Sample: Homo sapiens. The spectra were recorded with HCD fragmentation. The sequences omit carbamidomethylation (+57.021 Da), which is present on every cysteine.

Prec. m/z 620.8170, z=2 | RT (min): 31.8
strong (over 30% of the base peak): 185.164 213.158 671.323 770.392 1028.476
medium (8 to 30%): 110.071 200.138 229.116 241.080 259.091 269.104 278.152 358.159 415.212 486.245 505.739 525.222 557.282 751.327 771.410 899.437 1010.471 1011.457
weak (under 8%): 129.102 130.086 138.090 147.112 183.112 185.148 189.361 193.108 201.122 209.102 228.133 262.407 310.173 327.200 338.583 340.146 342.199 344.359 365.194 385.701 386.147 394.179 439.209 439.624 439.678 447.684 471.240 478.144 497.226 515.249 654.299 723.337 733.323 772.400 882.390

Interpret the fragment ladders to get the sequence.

The precursor sits at m/z 620.8170 with charge 2+, so the neutral mass is 1239.619 Da.

y ladder, starting at 19.018 for water plus a proton, read from the C-terminus:
y1 147.112: +128.094 = K
y2 278.152: +131.040 = M
y3 415.212: +137.060 = H
y4 486.245: +71.033 = A
y5 557.282: +71.037 = A
y6 671.323: +114.041 = N
y7 770.392: +99.069 = V
y8 899.437: +129.045 = E
y9 1028.476: +129.039 = E
What is left from the last y ion to MH+: 212.15 = tentatively L/I + V, order unknown

b series, N-terminal end first, starting from the mass of a proton (1.007):
b2 213.158: +212.151 = tentatively L/I + V, order unknown
b3 342.199: +129.041 = E
b4 471.240: +129.041 = E

Together the steps give [212.151]EEVNAAHMK, with each open stretch written as its mass.

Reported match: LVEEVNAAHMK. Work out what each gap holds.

212.151 = LV (calculated 212.152)
The peptide's calculated mass is 1239.628 Da.

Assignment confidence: confident, 99%
Fragment ions: 110.071 immonium H, 129.102 y1-H2O+, 130.086 y1-NH3+, 147.112 y1+, 185.164 a2+, 201.122 internal-VE-CO, 209.102 internal-AH, 213.158 b2+, 229.116 internal-VE, 241.080 internal-EE-H2O, 259.091 internal-EE, 269.104 internal-HM, 278.152 y2+, 340.146 internal-VEE-H2O, 342.199 b3+, 358.159 internal-VEE, 385.701 y7++, 394.179 internal-NAAH, 415.212 y3+, 471.240 b4+, 486.245 y4+, 505.739 y9-H2O++, 557.282 y5+, 654.299 y6-NH3+, 671.323 y6+, 770.392 y7+, 899.437 y8+, 1010.471 y9-H2O+, 1011.457 y9-NH3+, 1028.476 y9+